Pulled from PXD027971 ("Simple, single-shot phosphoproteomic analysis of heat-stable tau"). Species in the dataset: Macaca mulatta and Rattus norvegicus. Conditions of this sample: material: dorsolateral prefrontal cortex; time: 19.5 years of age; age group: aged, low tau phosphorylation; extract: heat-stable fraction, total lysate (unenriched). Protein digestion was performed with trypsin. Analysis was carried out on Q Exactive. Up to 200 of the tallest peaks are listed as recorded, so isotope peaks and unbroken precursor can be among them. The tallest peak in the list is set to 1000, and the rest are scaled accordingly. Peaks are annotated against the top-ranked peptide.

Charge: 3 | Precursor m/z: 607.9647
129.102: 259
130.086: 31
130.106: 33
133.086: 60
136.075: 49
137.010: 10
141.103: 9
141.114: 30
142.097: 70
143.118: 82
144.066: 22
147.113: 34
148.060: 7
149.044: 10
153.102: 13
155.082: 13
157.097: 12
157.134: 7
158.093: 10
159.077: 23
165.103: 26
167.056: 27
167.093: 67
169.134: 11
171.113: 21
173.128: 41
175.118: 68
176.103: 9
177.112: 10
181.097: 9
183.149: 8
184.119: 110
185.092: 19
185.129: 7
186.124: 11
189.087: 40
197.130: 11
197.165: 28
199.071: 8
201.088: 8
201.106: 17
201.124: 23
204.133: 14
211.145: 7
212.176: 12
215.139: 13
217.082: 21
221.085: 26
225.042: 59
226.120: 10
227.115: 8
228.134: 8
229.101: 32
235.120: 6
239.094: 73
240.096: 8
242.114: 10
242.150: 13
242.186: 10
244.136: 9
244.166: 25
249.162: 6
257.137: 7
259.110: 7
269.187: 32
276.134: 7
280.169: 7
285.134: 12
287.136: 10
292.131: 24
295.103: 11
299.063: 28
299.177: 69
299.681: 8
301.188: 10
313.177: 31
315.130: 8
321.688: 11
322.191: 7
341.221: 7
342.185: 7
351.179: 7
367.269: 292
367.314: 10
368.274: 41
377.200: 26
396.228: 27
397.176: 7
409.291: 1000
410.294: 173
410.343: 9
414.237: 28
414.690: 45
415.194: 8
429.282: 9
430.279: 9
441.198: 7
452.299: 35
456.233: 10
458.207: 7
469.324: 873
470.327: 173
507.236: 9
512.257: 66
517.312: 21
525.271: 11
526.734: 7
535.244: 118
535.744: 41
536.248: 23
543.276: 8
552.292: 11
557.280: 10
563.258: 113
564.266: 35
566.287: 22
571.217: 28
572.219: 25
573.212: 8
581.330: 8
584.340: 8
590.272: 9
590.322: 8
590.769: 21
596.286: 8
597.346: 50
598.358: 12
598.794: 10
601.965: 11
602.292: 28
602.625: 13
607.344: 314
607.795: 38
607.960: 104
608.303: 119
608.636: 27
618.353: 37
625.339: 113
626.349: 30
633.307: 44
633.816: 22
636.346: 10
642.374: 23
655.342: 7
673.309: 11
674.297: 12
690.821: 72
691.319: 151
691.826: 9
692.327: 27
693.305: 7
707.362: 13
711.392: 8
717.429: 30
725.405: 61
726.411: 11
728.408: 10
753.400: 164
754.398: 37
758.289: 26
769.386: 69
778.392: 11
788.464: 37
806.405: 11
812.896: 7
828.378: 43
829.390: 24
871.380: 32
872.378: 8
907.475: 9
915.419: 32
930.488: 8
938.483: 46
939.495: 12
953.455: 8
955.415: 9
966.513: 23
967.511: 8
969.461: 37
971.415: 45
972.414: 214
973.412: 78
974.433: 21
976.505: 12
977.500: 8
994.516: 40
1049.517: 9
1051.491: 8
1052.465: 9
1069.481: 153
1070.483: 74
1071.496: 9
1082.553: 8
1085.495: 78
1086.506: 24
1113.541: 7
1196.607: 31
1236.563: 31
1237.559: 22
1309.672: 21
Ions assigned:
158.093	y_1-NH3
175.118	y_1
227.115	b_2-NH3
228.134	internal GGL
242.114	internal PGS
244.136	b_2
313.177	b_7²⁺
315.130	internal QGE
377.200	y_3
414.690	y_7²⁺
415.194	y_7²⁺ M+1
458.207	y_8²⁺
512.257	b_6
526.734	y_10-NH3²⁺
535.244	y_10²⁺
535.744	y_10²⁺ M+1
536.248	y_10²⁺ M+2
557.280	b_12-H2O²⁺
563.258	y_5
564.266	y_5 M+1
566.287	b_12²⁺
590.272	y_11-H2O²⁺
590.769	y_11-NH3²⁺
597.346	a_7
601.965	precursor-H2O³⁺
602.292	precursor-NH3³⁺
602.625	precursor-NH3³⁺ M+1
607.960	precursor³⁺
625.339	b_7
673.309	y_6-H2O
674.297	y_6-NH3
691.319	y_6
692.327	y_6 M+1
725.405	a_8
726.411	a_8 M+1
753.400	b_8
754.398	b_8 M+1
828.378	y_7
907.475	b_10
915.419	y_8
955.415	y_9-NH3
966.513	a_11
967.511	a_11 M+1
972.414	y_9
973.412	y_9 M+1
976.505	b_11-H2O
994.516	b_11
1051.491	y_10-H2O
1052.465	y_10-NH3
1069.481	y_10
1070.483	y_10 M+1
1113.541	b_12-H2O
Best candidate: SRGPGGLQPGSHQGEMAR
Match probability: 0.99
Molecular formula: C73H120N28O25S
Monoisotopic mass: 1820.8700 Da
Precursor error: +1.2 ppm
Bond coverage: 11 of 17
Protein: Bassoon presynaptic cytomatrix protein (BSN, F7G7A7)
Position in protein: 45-62
Species: Macaca mulatta
Precursor neutral mass: 1820.872 Da
Stretches of unproven order: S1-R2, G3-G6, G14-E15, M16-A17
Another precursor seems to contribute: TGQPMINLYTDRETGK [z=3] - y_1 147.113, b_2 159.077, y_2 204.133, b_3 287.136, y_5 590.322, y_7 806.405, y_8 969.461, y_9 1082.553, y_11 1309.672